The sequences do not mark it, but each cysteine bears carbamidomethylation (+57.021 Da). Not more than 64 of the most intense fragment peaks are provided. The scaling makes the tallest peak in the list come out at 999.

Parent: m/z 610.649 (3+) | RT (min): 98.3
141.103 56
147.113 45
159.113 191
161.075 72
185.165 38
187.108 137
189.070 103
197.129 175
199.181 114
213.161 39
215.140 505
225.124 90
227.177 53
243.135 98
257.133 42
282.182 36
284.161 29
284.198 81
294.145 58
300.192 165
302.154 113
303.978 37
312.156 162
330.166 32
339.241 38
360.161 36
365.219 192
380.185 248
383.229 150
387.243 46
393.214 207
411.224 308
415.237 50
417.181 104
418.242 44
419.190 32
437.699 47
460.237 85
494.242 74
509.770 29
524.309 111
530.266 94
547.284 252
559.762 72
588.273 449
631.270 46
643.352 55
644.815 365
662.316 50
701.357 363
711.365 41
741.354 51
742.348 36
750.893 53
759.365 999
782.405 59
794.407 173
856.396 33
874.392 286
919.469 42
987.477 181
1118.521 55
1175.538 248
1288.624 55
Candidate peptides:
* ELSVLLGMLDPDERDK, 0.99
PTMs: none
Chemical formula: C78H132N20O28S
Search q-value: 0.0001
Protein: Peroxiredoxin-6 (prdx6, Q6PBK9)
Location: 108-123
Stretches of unproven order: E1-L2, R14-D15
Assignments: 147.113 y1, 159.113 internal SV-CO, 161.075 internal GM-CO, 185.165 internal VL-CO, 187.108 internal SV, 189.070 internal GM, 199.181 internal LL-CO, 213.161 internal VL, 215.140 a2, 225.124 b2-H2O, 227.177 internal LL, 243.135 b2, 282.182 internal LSV-H2O, 284.198 internal LLG, 300.192 internal LSV, 302.154 internal LGM, 312.156 b3-H2O, 330.166 b3, 360.161 internal MLD, 380.185 y6²⁺, 411.224 b4-H2O, 415.237 internal LLGM, 417.181 internal GMLD, 418.242 y3, 437.699 y7²⁺, 494.242 y8²⁺, 524.309 b5-H2O, 547.284 y4, 559.762 y9²⁺, 588.273 y10²⁺, 644.815 y11²⁺, 662.316 y5, 701.357 y12²⁺, 741.354 y6-H2O, 750.893 y13²⁺, 759.365 y6, 794.407 y14²⁺, 874.392 y7, 987.477 y8, 1118.521 y9, 1175.538 y10, 1288.624 y11

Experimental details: Taxon: Danio rerio. Sample details: material: photoreceptor outer segments (retina); genotype: bbs1 knockout; time: adult, 5 months; extract: sucrose gradient enriched outer segments. Proteins were digested with trypsin. Setup: Q Exactive HF, HCD.